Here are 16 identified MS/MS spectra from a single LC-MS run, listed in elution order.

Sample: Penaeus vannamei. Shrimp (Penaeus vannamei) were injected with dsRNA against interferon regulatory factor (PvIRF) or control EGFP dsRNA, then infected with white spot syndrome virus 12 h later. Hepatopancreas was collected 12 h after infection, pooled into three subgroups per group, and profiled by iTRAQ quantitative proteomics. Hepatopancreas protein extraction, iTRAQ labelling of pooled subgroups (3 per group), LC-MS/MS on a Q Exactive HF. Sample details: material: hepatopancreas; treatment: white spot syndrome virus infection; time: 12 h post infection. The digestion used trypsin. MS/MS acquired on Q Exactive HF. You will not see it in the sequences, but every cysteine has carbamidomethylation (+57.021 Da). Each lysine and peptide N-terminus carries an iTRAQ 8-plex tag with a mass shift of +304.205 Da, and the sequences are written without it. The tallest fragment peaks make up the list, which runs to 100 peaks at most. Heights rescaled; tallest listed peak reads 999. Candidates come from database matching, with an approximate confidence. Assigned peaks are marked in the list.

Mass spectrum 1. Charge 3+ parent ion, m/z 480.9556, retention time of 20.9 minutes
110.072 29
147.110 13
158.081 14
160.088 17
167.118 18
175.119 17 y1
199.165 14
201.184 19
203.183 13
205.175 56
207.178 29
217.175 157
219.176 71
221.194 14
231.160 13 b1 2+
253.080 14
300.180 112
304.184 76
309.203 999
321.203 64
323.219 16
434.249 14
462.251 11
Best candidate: RLPPQQIER
Estimated confidence: probable, 90%
Formula: C56[13C]7H109N20[15N]O17 | Intensity explained: 2% | Bond coverage: 2 of 8

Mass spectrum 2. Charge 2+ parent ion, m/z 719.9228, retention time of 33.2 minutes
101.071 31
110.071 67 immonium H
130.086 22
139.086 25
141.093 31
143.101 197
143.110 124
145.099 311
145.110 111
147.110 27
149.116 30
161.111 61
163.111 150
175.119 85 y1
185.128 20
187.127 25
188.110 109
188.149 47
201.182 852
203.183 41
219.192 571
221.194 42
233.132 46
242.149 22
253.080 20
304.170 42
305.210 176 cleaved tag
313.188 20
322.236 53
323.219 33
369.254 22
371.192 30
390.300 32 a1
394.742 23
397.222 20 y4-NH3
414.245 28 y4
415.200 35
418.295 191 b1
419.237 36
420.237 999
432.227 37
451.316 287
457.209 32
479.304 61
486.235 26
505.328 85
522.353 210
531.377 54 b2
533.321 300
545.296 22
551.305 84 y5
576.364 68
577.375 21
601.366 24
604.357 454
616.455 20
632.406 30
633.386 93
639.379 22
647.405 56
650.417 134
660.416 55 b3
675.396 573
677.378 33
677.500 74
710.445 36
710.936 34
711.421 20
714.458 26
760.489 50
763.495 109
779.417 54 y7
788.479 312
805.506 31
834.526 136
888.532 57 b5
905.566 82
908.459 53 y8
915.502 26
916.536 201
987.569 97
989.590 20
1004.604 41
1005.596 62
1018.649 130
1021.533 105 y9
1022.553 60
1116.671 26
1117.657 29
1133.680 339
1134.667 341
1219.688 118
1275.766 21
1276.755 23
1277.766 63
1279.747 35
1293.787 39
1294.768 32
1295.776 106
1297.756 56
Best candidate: LLEVEHPAAR
Estimated confidence: probable, 90%
Formula: C57[13C]7H107N18[15N]O18 | Intensity explained: 10% | Bond coverage: 6 of 9
Likely interfering peptide: DLAAIQAK, charge 2, m/z 719.45; its peaks: y1 451.32, y2 522.35, b2 533.32, b3 604.36, y3 650.42, b4 675.40, y4 763.50, b5 788.48, y6 905.57, b6 916.54, b7 987.57, y7 1018.65

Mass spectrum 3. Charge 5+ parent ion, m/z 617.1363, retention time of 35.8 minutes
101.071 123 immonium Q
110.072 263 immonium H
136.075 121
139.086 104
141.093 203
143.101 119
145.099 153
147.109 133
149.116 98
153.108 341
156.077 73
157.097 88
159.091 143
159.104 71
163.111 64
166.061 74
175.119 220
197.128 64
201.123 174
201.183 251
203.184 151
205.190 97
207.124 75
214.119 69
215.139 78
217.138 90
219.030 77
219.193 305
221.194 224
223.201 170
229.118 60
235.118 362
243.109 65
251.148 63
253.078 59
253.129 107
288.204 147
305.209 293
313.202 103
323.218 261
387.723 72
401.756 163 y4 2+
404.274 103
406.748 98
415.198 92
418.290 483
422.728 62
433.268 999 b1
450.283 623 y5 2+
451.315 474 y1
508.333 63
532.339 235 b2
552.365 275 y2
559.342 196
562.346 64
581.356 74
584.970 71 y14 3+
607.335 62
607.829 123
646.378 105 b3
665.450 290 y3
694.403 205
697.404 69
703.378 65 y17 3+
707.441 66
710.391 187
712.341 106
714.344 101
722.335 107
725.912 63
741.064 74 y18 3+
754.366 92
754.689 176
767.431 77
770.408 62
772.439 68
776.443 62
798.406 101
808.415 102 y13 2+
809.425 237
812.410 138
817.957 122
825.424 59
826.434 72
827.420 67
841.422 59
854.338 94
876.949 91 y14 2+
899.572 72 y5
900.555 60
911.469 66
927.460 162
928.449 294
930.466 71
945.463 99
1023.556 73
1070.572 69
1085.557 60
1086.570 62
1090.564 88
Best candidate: QVNQSLLELHGTASGNNDPHLTK
Estimated confidence: secure, 98%
Formula: C118[13C]14H217N39[15N]2O43 | Intensity explained: 28% | Bond coverage: 12 of 22

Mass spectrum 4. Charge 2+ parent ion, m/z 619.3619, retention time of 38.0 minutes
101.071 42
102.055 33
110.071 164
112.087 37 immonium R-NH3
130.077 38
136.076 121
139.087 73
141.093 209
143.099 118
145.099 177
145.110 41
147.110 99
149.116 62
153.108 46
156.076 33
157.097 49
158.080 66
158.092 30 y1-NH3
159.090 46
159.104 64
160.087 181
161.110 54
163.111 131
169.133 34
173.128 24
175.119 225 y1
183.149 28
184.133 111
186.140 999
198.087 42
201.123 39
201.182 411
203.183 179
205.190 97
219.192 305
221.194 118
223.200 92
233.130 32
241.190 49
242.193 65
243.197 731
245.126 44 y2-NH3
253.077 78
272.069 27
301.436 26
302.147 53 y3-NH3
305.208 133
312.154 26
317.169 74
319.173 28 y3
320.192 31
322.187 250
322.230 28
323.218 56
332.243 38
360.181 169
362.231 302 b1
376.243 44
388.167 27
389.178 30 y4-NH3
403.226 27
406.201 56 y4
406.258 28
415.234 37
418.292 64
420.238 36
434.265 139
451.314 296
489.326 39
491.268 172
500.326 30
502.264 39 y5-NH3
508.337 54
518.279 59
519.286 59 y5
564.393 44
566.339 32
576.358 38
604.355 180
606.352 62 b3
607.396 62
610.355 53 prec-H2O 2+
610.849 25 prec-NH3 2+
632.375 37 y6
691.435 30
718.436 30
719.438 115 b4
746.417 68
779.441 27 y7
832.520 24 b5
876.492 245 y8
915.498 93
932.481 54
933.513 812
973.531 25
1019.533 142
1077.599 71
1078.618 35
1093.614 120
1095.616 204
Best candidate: GPFLISGSR
Estimated confidence: probable, 90%
Formula: C49[13C]7H92N15[15N]O15 | Intensity explained: 14% | Bond coverage: 7 of 8

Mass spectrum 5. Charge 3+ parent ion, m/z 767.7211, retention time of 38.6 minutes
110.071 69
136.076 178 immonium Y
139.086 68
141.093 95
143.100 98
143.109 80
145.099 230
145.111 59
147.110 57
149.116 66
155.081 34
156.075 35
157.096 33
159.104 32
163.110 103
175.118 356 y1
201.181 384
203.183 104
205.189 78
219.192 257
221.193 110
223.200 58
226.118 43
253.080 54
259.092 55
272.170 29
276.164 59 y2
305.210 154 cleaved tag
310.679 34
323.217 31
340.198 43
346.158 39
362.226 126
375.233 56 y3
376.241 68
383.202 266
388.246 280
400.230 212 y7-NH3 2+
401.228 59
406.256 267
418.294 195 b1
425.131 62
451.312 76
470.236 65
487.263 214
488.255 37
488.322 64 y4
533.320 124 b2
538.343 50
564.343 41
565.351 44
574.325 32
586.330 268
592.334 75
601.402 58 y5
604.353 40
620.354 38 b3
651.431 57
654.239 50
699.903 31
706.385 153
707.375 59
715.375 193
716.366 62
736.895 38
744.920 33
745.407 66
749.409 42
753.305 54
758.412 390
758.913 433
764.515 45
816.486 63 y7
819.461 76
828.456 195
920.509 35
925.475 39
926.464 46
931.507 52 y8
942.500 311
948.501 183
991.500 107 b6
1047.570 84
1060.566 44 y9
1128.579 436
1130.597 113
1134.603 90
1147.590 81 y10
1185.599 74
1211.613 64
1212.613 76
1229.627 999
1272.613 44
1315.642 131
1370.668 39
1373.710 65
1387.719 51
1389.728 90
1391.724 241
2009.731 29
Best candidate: IDSQQDYSEDNTILVTR
Estimated confidence: probable, 90%
Formula: C90[13C]7H157N26[15N]O37 | Intensity explained: 16% | Bond coverage: 13 of 16

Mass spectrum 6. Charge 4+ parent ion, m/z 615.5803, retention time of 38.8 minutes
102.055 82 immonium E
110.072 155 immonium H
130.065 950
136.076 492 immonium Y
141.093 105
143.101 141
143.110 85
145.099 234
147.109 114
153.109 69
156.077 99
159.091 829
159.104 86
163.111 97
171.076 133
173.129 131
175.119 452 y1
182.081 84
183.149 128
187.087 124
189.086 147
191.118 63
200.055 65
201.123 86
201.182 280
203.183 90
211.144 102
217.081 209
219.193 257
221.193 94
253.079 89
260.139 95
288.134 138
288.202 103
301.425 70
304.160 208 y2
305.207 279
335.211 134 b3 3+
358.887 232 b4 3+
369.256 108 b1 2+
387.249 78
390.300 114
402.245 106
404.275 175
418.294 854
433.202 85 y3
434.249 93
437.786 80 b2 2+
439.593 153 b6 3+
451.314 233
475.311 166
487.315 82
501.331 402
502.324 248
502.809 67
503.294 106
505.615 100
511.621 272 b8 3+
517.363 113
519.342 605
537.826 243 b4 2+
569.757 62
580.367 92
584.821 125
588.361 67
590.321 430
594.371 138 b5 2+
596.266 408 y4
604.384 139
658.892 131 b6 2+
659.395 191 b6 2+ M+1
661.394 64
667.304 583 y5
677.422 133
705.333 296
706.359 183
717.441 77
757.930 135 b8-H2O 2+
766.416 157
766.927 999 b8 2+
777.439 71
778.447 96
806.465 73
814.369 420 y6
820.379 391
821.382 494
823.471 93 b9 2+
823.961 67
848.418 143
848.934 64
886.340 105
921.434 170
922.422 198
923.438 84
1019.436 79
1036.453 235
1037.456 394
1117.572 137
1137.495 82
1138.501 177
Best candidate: KHEAIETDIFAYEER
Estimated confidence: secure, 99%
Formula: C96[13C]14H171N27[15N]2O34 | Intensity explained: 29% | Bond coverage: 13 of 14

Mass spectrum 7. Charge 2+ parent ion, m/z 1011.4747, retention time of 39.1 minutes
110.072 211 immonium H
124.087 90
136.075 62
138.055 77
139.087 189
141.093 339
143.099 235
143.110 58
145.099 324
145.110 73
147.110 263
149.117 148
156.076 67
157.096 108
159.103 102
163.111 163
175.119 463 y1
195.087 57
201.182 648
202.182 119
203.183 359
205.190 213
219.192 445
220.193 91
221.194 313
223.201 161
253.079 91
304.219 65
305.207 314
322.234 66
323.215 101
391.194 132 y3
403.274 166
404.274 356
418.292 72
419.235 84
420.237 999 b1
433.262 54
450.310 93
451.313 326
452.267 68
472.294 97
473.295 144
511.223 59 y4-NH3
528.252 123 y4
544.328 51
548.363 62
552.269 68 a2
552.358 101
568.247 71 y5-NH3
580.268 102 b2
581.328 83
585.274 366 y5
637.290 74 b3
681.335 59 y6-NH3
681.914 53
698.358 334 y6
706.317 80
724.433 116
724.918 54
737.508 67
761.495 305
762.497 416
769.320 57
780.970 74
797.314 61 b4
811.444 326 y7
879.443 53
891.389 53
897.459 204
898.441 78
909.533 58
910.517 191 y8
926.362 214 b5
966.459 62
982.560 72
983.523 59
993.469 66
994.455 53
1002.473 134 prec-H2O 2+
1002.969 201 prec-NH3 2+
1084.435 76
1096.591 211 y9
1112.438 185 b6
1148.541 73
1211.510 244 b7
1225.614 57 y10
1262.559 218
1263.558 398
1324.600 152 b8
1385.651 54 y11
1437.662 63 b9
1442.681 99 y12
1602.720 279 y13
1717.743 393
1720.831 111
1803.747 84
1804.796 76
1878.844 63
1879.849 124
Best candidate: DCGCEWVILGHSER
Estimated confidence: secure, 99%
Formula: C78[13C]7H132N25[15N]O27S2 | Intensity explained: 34% | Bond coverage: 12 of 13

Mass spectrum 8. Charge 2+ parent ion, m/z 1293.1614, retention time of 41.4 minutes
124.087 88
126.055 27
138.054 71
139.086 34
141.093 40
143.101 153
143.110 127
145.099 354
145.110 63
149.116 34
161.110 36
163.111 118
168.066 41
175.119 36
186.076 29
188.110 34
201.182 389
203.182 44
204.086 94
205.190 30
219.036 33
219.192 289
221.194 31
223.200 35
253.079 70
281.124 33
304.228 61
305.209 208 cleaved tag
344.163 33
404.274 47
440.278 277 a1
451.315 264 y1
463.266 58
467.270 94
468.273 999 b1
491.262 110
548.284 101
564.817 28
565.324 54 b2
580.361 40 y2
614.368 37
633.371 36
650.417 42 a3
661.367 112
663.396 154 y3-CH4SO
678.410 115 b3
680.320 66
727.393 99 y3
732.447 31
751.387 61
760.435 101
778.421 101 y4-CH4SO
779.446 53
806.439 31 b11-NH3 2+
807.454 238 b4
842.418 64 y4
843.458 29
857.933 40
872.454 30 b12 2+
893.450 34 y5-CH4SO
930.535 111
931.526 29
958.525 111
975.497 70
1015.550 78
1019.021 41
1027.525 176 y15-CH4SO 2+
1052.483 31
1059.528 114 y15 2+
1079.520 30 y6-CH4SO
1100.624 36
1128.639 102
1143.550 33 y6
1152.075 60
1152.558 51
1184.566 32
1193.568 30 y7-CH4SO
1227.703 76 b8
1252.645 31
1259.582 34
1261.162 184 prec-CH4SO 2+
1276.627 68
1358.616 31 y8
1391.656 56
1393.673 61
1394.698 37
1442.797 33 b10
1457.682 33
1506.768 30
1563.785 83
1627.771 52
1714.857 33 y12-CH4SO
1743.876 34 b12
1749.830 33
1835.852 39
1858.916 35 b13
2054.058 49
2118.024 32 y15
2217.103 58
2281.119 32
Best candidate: YPIEHGIITNWDDM(ox)EK
Estimated confidence: secure, 99%
Formula: C102[13C]14H177N27[15N]2O35S | Intensity explained: 42% | Bond coverage: 10 of 15

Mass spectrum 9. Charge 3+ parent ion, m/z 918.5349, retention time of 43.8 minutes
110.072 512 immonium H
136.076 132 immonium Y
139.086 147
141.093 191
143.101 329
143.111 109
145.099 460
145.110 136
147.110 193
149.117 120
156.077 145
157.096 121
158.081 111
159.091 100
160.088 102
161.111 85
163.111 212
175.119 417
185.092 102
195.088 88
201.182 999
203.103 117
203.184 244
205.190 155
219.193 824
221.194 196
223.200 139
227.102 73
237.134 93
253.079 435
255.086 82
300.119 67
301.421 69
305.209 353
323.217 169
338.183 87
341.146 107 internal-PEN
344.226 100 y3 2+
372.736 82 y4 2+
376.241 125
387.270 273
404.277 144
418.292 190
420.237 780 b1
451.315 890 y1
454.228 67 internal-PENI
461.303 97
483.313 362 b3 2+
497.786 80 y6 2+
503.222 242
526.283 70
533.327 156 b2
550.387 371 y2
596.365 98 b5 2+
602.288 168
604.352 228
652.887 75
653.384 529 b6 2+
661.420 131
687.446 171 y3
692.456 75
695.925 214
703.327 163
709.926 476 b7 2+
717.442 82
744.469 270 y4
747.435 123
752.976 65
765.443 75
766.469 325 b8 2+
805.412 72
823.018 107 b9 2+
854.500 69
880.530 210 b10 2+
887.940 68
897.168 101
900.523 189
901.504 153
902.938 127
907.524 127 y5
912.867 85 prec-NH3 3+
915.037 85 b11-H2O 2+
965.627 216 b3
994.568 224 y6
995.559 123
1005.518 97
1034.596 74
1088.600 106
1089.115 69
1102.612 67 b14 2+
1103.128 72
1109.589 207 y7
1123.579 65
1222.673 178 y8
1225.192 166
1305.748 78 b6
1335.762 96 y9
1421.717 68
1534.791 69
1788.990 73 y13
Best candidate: DLKPENILLDSYGHVK
Estimated confidence: secure, 99%
Formula: C104[13C]21H205N30[15N]3O35 | Intensity explained: 39% | Bond coverage: 14 of 15

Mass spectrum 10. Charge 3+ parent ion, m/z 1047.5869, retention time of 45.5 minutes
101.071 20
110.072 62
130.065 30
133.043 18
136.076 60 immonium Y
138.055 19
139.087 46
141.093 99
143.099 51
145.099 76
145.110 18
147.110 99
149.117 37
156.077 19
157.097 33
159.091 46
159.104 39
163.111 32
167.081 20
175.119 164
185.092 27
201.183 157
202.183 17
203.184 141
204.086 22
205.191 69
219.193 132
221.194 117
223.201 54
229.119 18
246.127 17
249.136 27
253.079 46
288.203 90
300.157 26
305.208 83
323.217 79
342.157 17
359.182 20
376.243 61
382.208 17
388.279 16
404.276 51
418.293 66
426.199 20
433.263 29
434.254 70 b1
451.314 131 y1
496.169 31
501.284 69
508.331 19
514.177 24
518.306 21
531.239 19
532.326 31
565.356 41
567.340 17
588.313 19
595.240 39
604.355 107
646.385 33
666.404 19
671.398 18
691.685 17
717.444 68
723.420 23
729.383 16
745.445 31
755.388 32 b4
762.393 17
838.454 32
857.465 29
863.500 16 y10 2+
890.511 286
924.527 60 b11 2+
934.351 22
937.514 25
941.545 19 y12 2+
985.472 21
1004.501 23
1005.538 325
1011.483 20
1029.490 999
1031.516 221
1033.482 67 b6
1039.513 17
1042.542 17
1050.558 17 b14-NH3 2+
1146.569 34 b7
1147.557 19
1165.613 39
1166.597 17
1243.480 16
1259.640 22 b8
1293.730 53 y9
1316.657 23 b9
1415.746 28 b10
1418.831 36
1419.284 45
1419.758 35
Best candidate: ETGYYDILGVKPTATTEELK
Estimated confidence: probable, 90%
Formula: C121[13C]21H230N31[15N]3O44 | Intensity explained: 11% | Bond coverage: 9 of 19

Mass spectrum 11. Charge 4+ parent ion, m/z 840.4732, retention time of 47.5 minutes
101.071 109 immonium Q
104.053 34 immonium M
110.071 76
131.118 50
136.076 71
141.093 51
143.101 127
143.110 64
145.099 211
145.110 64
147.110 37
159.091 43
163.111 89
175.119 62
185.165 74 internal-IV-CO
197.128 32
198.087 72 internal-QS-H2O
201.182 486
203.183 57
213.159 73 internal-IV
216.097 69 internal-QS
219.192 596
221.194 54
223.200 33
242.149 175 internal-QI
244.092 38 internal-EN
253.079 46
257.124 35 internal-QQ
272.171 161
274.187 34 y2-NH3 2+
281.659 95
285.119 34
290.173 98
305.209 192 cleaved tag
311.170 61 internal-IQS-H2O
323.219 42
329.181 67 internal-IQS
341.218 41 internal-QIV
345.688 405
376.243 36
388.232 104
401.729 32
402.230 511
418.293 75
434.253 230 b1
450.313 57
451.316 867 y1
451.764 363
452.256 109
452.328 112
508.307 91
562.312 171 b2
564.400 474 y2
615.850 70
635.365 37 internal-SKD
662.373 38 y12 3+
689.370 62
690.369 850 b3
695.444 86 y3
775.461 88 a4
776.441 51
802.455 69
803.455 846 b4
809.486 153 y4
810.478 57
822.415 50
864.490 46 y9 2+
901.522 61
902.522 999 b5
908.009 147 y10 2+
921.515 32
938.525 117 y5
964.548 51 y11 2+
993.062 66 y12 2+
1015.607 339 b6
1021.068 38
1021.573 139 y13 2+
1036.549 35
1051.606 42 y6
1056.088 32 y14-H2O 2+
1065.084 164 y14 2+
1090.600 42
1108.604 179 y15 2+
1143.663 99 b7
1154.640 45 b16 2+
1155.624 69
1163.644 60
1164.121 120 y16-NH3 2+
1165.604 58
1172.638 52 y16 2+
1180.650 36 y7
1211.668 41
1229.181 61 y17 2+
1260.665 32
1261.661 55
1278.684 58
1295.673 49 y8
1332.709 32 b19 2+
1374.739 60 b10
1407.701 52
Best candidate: EQQIVIQSSGGLSKDEIENMIK
Estimated confidence: secure, 99%
Formula: C124[13C]21H248N37[15N]3O47S | Intensity explained: 58% | Bond coverage: 21 of 21

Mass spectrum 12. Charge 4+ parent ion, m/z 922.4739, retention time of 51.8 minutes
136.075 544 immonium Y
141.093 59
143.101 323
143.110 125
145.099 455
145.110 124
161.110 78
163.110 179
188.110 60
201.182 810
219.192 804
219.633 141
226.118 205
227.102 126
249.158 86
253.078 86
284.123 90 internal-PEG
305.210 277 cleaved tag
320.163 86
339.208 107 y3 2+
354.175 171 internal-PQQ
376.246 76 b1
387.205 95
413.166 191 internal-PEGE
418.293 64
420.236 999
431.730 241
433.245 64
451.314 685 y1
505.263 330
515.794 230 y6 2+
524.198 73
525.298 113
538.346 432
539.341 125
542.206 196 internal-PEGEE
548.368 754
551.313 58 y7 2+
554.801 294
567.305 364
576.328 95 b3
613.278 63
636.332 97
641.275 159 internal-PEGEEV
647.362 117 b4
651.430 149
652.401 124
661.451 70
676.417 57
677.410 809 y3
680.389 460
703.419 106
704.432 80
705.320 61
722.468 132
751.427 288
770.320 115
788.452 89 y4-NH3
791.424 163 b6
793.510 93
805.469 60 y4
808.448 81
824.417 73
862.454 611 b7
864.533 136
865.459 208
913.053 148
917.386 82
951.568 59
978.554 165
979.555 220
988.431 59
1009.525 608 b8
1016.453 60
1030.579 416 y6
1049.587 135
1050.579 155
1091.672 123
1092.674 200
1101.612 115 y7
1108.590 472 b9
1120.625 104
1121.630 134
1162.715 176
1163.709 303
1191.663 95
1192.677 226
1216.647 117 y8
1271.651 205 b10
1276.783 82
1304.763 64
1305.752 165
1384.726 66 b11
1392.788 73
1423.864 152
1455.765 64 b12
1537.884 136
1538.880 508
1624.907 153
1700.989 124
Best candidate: AAEASGAFVYIAPEGEEVEFVDAPQQPEK
Estimated confidence: secure, 99%
Formula: C152[13C]14H252N38[15N]2O54 | Intensity explained: 33% | Bond coverage: 16 of 28
Likely interfering peptide: DFIAGGIAAAISK, charge 2, m/z 921.55; its peaks: y2 538.35, b2 567.31, y3 651.43, b3 680.39, y4 722.47, b4 751.43, y5 793.51, b5 808.45, b7 978.55, b8 1049.59, y9 1091.67, b9 1120.63, b10 1191.66

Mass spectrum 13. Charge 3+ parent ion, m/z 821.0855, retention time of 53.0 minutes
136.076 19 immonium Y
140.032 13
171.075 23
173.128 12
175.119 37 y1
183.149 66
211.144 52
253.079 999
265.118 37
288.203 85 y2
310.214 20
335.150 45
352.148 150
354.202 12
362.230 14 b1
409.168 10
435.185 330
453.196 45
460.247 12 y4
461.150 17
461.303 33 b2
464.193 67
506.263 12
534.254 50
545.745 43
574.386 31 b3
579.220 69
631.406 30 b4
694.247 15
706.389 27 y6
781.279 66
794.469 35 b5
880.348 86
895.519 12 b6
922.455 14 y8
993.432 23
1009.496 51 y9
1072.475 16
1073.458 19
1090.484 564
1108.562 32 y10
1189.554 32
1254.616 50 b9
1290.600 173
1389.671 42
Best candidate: GVLGYTEDDVVSTDFVGDIR
Estimated confidence: probable, 90%
Formula: C101[13C]7H169N26[15N]O38 | Intensity explained: 13% | Bond coverage: 14 of 19

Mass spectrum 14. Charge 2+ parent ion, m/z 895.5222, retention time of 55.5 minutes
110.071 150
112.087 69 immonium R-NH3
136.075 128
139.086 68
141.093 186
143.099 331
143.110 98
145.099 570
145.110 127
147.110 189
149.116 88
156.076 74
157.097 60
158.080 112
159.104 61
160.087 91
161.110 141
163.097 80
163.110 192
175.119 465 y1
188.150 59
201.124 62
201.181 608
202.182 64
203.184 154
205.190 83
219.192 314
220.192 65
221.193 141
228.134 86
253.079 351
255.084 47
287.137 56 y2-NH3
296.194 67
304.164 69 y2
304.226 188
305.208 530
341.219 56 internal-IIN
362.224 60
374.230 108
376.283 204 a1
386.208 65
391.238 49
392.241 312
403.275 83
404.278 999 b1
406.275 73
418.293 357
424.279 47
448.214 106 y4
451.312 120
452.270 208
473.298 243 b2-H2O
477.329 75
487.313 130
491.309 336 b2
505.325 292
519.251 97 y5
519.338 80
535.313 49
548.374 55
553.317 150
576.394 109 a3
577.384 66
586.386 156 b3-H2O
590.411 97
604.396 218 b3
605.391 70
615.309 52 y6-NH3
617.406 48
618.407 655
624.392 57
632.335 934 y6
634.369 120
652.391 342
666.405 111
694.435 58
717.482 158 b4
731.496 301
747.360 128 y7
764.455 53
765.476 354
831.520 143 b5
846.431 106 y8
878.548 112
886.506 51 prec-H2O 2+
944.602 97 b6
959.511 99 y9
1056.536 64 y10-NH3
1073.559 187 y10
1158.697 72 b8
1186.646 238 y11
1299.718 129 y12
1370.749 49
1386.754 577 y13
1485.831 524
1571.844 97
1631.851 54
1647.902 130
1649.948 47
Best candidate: VSIINLVDLAGSER
Estimated confidence: secure, 99%
Formula: C71[13C]7H136N21[15N]O25 | Intensity explained: 36% | Bond coverage: 12 of 13

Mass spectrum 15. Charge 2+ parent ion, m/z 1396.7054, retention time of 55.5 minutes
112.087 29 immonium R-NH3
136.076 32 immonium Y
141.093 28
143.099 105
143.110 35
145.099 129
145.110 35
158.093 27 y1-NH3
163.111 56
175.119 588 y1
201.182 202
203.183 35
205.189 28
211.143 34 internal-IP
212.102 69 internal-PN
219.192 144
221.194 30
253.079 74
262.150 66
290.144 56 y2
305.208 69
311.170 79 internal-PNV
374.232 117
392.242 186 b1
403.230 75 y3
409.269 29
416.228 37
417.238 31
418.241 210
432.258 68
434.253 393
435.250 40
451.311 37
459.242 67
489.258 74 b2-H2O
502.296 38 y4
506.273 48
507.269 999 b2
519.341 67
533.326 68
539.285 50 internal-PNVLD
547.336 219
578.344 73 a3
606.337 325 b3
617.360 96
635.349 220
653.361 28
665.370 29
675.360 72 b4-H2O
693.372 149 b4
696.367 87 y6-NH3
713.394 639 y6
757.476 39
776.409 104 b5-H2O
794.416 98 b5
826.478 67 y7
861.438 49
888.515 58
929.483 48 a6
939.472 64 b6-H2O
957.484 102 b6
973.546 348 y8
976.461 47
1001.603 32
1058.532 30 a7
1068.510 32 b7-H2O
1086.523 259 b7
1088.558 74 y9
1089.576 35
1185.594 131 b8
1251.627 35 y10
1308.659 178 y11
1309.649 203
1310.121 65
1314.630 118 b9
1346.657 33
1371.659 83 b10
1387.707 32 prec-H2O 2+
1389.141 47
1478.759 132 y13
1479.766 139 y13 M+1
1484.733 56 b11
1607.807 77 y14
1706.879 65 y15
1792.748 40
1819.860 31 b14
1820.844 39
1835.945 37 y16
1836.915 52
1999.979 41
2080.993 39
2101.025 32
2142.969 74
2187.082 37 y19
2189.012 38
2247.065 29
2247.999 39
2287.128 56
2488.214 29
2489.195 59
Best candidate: SDVSTYEVEGIGYDFIPNVLDR
Estimated confidence: secure, 99%
Formula: C118[13C]7H190N29[15N]O42 | Intensity explained: 60% | Bond coverage: 20 of 21

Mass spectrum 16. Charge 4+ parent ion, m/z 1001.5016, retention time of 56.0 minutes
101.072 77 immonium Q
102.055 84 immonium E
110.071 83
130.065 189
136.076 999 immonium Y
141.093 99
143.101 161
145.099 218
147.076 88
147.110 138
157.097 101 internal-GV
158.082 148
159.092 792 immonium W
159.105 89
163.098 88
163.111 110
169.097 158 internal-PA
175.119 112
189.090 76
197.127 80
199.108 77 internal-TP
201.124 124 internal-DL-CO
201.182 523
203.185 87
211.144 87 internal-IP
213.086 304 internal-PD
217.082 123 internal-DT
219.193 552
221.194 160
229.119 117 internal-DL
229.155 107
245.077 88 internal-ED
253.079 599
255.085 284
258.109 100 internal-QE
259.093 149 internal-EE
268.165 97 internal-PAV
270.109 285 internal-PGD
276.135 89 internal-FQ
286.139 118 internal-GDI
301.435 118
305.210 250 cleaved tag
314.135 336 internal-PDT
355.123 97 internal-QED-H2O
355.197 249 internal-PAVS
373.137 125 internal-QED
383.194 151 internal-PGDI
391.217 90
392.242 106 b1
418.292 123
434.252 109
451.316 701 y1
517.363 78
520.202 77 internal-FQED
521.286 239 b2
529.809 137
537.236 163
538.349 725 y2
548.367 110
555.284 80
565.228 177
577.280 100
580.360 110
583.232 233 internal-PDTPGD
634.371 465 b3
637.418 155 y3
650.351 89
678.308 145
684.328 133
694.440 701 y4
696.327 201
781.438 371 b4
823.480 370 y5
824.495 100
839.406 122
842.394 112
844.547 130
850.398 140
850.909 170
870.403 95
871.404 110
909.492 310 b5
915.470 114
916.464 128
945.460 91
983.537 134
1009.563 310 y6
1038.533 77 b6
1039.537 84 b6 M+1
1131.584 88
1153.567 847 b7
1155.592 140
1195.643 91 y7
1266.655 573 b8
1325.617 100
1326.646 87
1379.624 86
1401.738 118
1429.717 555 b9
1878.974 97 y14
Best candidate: SELFQEDLYPDTPGDIPAVSAEEWWEGVSK
Estimated confidence: secure, 99%
Formula: C168[13C]14H268N40[15N]2O59 | Intensity explained: 60% | Bond coverage: 17 of 29